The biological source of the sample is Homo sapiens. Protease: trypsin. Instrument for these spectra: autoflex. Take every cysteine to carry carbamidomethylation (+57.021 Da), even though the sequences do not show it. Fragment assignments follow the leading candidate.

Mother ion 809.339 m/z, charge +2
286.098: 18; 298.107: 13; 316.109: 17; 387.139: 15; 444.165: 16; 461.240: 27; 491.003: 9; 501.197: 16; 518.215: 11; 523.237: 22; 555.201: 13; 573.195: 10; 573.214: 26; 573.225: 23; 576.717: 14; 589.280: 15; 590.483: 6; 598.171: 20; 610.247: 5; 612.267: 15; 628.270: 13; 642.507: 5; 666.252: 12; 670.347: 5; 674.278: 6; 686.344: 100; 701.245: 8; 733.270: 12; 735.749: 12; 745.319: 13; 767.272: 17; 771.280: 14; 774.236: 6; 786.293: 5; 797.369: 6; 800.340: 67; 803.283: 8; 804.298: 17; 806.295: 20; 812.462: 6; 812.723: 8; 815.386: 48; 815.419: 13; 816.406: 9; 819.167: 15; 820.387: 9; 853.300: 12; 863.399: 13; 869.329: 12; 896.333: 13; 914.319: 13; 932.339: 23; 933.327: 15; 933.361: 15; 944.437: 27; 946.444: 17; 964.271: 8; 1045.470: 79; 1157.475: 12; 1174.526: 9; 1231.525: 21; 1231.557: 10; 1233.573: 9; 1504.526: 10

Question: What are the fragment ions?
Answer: y5 = 461.24 | y8 = 686.34 | y9 = 815.39 | y10 = 944.44 | y11 = 1045.47 | y11++ = 523.24 | y12 = 1174.53 | y13 = 1231.56 | b3 = 316.11 | b5 = 444.17 | b6 = 573.21 | b9 = 932.34 | b12 = 1157.48 | y9-H2O = 797.37 | b3-H2O = 298.11 | b6-H2O = 555.20 | parent-H2O++ = 800.34

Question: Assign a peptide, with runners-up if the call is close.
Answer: EADAGETEEPGAEGAGK
ID confidence: 0.99
Lower-ranked matches: n/a

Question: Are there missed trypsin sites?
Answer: None present.